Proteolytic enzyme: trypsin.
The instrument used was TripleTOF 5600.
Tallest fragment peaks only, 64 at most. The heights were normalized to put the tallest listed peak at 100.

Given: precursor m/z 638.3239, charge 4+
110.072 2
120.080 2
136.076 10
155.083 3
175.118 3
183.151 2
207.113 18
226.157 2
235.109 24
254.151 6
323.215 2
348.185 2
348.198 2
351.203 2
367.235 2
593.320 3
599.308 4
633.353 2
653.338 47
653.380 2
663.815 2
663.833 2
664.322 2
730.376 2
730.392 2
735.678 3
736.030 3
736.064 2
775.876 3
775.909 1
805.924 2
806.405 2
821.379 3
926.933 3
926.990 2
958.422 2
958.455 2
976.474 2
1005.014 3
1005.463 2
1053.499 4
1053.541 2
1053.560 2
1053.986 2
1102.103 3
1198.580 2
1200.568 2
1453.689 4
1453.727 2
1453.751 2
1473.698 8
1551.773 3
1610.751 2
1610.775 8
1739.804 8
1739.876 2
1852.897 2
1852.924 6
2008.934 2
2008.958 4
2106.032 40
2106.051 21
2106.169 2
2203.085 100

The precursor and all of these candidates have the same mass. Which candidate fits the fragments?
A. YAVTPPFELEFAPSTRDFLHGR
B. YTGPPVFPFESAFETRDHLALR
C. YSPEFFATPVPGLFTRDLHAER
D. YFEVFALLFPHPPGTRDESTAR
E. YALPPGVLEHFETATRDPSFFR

Pick E, YALPPGVLEHFETATRDPSFFR. b and y ions matched to peaks: 3 for A, 1 for B, 1 for C, 1 for D and 16 for E.

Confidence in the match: 99%
Fragment assignments: 110.072 imm(H); 120.080 imm(F); 136.076 imm(Y); 155.083 PG internal; 175.118 y1; 207.113 a2; 235.109 b2; 254.151 PGV internal; 348.198 b3; 351.203 PPGV internal; 367.235 PGVL internal; 599.308 b6; 653.338 y5; 663.833 y11²⁺; 976.474 y16²⁺; 1005.014 y17²⁺; 1053.541 y18²⁺; 1473.698 y12; 1610.775 y13; 1739.804 y14; 1852.897 y15; 2008.958 y17; 2106.032 y18; 2203.085 y19